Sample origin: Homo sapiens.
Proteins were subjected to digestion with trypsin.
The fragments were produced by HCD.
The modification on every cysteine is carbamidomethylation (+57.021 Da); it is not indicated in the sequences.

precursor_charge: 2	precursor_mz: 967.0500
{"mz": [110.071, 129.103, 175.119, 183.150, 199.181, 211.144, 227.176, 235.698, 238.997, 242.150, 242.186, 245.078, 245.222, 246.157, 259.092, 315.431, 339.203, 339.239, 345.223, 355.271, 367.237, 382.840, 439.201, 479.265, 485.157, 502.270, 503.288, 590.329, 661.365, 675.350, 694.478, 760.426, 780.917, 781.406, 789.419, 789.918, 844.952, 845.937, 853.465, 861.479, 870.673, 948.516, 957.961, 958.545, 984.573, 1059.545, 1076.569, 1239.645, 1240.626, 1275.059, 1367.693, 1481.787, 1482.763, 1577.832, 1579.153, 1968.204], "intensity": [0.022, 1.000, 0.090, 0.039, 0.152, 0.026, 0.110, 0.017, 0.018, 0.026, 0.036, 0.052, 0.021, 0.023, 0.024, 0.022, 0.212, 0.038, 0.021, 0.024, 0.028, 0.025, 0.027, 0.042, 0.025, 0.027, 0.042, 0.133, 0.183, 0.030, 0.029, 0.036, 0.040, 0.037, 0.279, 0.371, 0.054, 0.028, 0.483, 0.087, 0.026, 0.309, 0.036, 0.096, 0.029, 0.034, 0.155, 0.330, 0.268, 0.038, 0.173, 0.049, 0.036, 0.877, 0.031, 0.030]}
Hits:
1. IIKPLQYQSTVASGTVAR isolated at M+1: 90%
Monoisotopic mass: 1931.0840 Da; Share of listed intensity explained: 68%; Cleavages seen: 14 of 17; Taxon: Homo sapiens; Observed mass: 1932.085 Da (M+1 peak)
Annotation: 175.119 y1; 183.150 int(PL-CO); 199.181 a2; 211.144 int(PL); 227.176 b2; 242.150 int(LQ); 242.186 int(IK); 246.157 y2; 339.203 int(PLQ); 339.239 int(IKP); 345.223 y3; 355.271 b3; 502.270 int(PLQY); 503.288 y5; 590.329 y6; 661.365 y7; 675.350 y13-H2O(2+); 760.426 y8; 780.917 y15-NH3(2+); 789.419 y15(2+); 789.918 y15(2+) 13C; 844.952 y16-NH3(2+); 853.465 y16(2+); 861.479 y9; 948.516 y10; 1059.545 y11-NH3; 1076.569 y11; 1239.645 y12; 1367.693 y13; 1577.832 y15